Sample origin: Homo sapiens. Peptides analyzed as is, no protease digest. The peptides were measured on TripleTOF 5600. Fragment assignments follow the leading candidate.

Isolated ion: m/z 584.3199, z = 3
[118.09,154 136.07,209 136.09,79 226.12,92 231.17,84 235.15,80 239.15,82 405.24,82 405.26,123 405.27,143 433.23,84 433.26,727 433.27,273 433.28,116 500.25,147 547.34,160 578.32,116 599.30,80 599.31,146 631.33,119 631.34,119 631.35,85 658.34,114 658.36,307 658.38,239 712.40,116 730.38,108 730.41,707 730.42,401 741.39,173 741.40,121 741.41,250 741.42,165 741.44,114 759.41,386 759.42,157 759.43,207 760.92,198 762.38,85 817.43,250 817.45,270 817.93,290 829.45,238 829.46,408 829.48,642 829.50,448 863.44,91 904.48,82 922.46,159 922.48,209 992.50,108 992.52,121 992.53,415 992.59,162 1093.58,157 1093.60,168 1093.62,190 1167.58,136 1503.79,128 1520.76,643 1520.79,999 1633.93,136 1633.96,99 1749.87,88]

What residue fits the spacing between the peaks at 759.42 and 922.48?
That is a gap of 163.06, so it matches tyrosine (Y) (residue mass 163.06).

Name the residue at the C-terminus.
Valine, symbol V.

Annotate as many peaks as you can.
| m/z | ion |
|---|---|
| 118.09 | y1 +V |
| 231.17 | y2 +L |
| 631.34 | y5 +RED |
| 730.41 | y6 +V |
| 829.48 | y7 +V |
| 992.53 | y8 +Y |
| 1093.58 | y9 +T |
| 433.26 | b3 +RYL |
| 658.36 | b5 +PQ |
| 759.42 | b6 +T |
| 922.48 | b7 +Y |
| 1520.79 | b12 |
| 817.45 | b13^2+ +L |
| 712.40 | y6-H2O |
| 741.40 | b6-H2O |
| 904.48 | b7-H2O |
| 405.26 | a3 |
| 578.32 | precursor-H2O^3+ |
| 500.25 | internal VRED |
| 136.07 | imm(Y) |

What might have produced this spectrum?
1. RYLPQTYVVREDLV (confidence 99%)

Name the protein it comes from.
Integral membrane protein 2A (ITM2A, O43736), residues 187 to 200.

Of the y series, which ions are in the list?
y1, y2, y5, y6, y7, y8 and y9.

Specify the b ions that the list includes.
b3, b5, b6, b7, b12 and b13.

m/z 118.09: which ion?
What appears at m/z 118.09 is y1, namely the last residue (V), charge 1+.